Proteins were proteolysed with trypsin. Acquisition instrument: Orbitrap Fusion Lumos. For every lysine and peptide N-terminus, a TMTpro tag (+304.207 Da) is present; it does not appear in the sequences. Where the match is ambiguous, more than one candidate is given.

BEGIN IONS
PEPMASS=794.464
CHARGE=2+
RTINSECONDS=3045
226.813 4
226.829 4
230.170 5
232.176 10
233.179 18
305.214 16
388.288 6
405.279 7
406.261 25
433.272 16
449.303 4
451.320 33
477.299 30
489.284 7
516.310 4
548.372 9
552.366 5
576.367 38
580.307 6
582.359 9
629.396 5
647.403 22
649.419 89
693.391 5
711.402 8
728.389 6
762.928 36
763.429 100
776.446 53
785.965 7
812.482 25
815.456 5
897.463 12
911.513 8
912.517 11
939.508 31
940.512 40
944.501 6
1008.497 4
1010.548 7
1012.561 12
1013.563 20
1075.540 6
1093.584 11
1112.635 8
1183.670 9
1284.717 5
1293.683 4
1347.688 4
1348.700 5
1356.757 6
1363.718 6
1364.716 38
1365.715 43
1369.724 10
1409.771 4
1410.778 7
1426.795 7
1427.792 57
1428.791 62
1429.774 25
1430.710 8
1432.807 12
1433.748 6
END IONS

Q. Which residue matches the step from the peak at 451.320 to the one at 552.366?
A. A difference of 101.046 is observed; it matches threonine (T), residue mass 101.048.

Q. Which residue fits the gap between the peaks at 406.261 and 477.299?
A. The peaks are 71.038 apart, matching alanine (A) with residue mass 71.037.

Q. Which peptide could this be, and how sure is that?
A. TAVAEYPTK - 99%

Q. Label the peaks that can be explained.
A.
451.32,y1
552.37,y2
649.42,y3
812.48,y4
1012.56,y6
406.26,b1
477.30,b2
576.37,b3
647.40,b4
776.45,b5
939.51,b6
629.40,b4-H2O
449.30,a2
548.37,a3
911.51,a6
305.21,tag ion